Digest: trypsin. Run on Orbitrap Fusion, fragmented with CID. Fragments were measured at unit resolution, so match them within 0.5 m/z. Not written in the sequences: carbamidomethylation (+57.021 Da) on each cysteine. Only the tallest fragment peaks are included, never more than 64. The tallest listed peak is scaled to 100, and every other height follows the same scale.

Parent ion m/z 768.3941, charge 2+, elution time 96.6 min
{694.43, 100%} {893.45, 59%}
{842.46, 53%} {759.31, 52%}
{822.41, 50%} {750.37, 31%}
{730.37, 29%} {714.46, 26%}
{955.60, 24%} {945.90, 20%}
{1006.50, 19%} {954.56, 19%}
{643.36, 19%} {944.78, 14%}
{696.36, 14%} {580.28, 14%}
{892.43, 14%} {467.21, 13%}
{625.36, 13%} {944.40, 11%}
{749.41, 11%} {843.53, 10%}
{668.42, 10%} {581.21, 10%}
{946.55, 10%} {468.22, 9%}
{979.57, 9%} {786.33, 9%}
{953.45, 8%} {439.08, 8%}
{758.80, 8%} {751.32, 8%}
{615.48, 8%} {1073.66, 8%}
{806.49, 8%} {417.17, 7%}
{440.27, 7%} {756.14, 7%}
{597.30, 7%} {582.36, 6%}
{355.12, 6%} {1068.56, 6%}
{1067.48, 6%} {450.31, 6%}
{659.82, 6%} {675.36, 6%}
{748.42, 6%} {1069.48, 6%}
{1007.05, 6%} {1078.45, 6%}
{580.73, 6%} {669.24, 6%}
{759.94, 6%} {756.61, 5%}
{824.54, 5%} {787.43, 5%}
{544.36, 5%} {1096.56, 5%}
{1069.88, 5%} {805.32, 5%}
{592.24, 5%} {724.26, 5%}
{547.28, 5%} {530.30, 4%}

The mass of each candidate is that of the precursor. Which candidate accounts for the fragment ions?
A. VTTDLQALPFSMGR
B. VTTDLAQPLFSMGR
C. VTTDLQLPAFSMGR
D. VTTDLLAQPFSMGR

The peptide is VTTDLLAQPFSMGR (D). The b and y ions that match come to 8 for A, 7 for B, 6 for C and 12 for D.

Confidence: 99%
Peaks accounted for: {"y6": 694.43, "y8": 893.45, "b8": 842.46, "parent-H2O++": 759.31, "y7": 822.41, "b7": 714.46, "y9": 1006.50, "b6": 643.36, "b7-H2O": 696.36, "y5-NH3": 580.28, "b6-H2O": 625.36, "b8 M+1": 843.53, "y12++": 668.42, "a6": 615.48, "b4": 417.17, "y5": 597.30, "b10-H2O": 1068.56, "y4": 450.31, "b8-H2O": 824.54, "y7-NH3": 805.32, "b5": 530.30}